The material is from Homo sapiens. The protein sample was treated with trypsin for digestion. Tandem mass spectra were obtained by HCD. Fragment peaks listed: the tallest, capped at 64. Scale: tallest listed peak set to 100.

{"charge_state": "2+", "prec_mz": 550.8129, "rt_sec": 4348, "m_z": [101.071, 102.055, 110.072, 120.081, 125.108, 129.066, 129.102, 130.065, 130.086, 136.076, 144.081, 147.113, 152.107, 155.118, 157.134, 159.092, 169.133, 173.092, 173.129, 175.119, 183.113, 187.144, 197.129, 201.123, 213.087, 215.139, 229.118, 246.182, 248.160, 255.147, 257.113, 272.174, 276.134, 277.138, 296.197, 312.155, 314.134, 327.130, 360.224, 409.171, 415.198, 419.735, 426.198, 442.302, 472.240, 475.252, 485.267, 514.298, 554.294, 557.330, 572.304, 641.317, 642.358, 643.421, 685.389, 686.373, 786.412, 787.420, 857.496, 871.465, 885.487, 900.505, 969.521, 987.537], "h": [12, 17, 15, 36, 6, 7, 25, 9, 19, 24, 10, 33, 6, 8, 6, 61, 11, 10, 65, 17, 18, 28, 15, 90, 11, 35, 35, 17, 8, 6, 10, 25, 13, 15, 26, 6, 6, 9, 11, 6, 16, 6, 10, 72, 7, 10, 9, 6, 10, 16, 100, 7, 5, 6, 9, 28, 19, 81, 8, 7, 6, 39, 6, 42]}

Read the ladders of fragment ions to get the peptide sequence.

Precursor neutral mass is 1099.611 Da (m/z 550.8129, charge state 2+).

Take water plus a proton (19.018) as the start and read the y series from the C-terminus:
y1 147.113: +128.095 = K
y2 246.182: +99.069 = V
y4 442.302: +196.120 = tentatively P + V, order unknown
y5 557.330: +115.028 = D
y6 686.373: +129.043 = possibly E
y7 787.420: +101.047 = T
y8 900.505: +113.085 = L/I
y9 987.537: +87.032 = S
The last y ion falls 113.08 short of MH+, which corresponds to L/I

That gives LSLT[129.043 Da]D[196.120 Da]VK; these steps do not settle the rest. Mass does not tell L from I, so L stands for either.

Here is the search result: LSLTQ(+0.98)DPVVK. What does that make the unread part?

Q(+0.98) accounts for the 129.043 gap (calc. 129.043).
PV accounts for the 196.120 gap (calc. 196.121).
Its calculated mass is 1099.612 Da, and the precursor gives 1099.611.

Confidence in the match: confident, 99%
Peak assignments: 129.102 -> y1-H2O; 130.086 -> y1-NH3; 147.113 -> y1; 169.133 -> internal PV-CO; 173.129 -> a2; 183.113 -> b2-H2O; 187.144 -> internal LT-CO; 197.129 -> internal PV; 201.123 -> b2; 213.087 -> internal DP; 215.139 -> internal LT; 246.182 -> y2; 296.197 -> b3-H2O; 312.155 -> internal DPV; 442.302 -> y4; 485.267 -> y9-H2O²⁺; 557.330 -> y5; 641.317 -> b6-H2O; 686.373 -> y6; 787.420 -> y7; 900.505 -> y8; 969.521 -> y9-H2O; 987.537 -> y9